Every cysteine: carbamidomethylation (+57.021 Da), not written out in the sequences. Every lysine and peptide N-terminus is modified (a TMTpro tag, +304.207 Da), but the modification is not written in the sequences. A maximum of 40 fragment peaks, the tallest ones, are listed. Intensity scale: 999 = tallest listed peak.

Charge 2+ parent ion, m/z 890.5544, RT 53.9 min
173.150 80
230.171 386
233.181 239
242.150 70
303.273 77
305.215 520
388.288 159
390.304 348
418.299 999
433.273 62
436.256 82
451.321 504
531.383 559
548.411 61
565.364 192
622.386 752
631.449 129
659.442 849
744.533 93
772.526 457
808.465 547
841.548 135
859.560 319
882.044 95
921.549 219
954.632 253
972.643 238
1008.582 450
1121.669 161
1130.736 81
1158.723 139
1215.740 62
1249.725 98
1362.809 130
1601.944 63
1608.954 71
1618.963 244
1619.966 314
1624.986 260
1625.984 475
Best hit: LLQISLWGNK, 99%
PTMs: only the fixed ones | Chemical formula: C71[13C]14H140N16[15N]4O20 | Mass error: +2.2 ppm | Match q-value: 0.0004 | Measured neutral mass: 1779.094 Da | Order not fixed by the main ion series: none
Labelled peaks:
| m/z | ion |
|---|---|
| 242.150 | internal LQ |
| 305.215 | intact tag |
| 390.304 | a1+ |
| 418.299 | b1+ |
| 451.321 | y1+ |
| 531.383 | b2+ |
| 565.364 | y2+ |
| 622.386 | y3+ |
| 631.449 | a3+ |
| 659.442 | b3+ |
| 744.533 | a4+ |
| 772.526 | b4+ |
| 808.465 | y4+ |
| 841.548 | b5-H2O+ |
| 859.560 | b5+ |
| 882.044 | precursor-NH3++ |
| 921.549 | y5+ |
| 954.632 | b6-H2O+ |
| 972.643 | b6+ |
| 1008.582 | y6+ |
| 1121.669 | y7+ |
| 1158.723 | b7+ |
| 1215.740 | b8+ |
| 1249.725 | y8+ |
| 1362.809 | y9+ |

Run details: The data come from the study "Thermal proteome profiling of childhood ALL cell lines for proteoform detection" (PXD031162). The sample was sourced from Homo sapiens. The sample: material: cells; health: childhood B cell precursor acute lymphoblastic leukemia; extract: soluble protein after heat treatment; fraction: 56. Enzyme used for proteolysis: trypsin. Instrument: Q Exactive HF (fragmentation by HCD).